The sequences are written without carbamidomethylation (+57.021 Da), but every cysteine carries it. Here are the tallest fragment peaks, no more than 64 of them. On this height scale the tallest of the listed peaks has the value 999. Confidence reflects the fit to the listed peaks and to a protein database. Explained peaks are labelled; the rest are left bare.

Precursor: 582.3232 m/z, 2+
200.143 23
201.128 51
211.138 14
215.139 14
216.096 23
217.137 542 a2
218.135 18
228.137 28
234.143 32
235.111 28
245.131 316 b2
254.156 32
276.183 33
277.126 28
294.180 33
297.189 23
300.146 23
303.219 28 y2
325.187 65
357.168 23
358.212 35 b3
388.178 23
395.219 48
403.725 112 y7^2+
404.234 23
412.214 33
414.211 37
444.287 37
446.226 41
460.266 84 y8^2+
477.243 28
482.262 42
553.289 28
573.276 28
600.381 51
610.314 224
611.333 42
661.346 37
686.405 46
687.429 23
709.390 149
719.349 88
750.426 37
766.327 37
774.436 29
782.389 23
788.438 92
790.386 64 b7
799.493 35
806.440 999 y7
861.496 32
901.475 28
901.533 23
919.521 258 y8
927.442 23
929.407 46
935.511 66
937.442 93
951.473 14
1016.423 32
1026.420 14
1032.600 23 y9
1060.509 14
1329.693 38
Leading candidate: MLLFGNNAKR - fairly high
Modified residues: none | Theoretical neutral mass: 1162.6281 Da | Matched intensity: 53% | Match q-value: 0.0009 | Protein: Tc1-like transposase DDE domain-containing protein (A0A8K9XA81) | Taxon: Oncorhynchus mykiss | Stretches of unproven order: F4-N7, K9-R10

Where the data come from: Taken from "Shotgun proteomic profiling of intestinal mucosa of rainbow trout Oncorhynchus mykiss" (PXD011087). Derived from Oncorhynchus mykiss. Sample conditions: material: posterior intestinal mucosa; treatment: Yersinia ruckeri biotype 2 (A7959-11) bath exposure; time: 3 days post exposure; extract: FASP tryptic digest. Protease: trypsin. The mass spectrometer was TripleTOF 5600.